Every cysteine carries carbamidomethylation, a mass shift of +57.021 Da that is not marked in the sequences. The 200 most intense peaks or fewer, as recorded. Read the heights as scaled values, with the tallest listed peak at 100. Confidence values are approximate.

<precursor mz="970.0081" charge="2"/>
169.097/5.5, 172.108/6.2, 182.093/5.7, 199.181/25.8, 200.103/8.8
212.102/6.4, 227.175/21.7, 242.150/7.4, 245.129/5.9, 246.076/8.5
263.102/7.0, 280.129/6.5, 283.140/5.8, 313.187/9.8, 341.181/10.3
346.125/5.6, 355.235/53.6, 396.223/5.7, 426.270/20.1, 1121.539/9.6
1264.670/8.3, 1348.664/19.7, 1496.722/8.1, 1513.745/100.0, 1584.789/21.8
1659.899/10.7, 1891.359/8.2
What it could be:
1. ILQAPFYTRSSPNALNF	0.90
Elemental formula: C90H135N23O25
Precursor error: +0.9 ppm
Intensity explained: 84%
Bond coverage: 5 of 16
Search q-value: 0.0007
Taxon: Mus musculus
Residues whose order the peaks leave open: P5-S11, P12-L15, N16-F17
Annotated peaks: y2 (280.13), y13 (1513.75), y14 (1584.79), b2 (227.18), b3 (355.24), b4 (426.27), b11 (1264.67), b15 (1659.90), y2-NH3 (263.10), y13-NH3 (1496.72), a2 (199.18), internal-AP (169.10), internal-QA-CO (172.11), internal-QA (200.10), internal-PN (212.10), internal-LQ (242.15), internal-PF (245.13), internal-PNA (283.14), internal-LQA (313.19), internal-PNAL (396.22)

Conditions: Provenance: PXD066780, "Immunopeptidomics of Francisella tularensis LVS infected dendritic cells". Sample preparation did not include digestion with a protease. MS instrument: Q Exactive.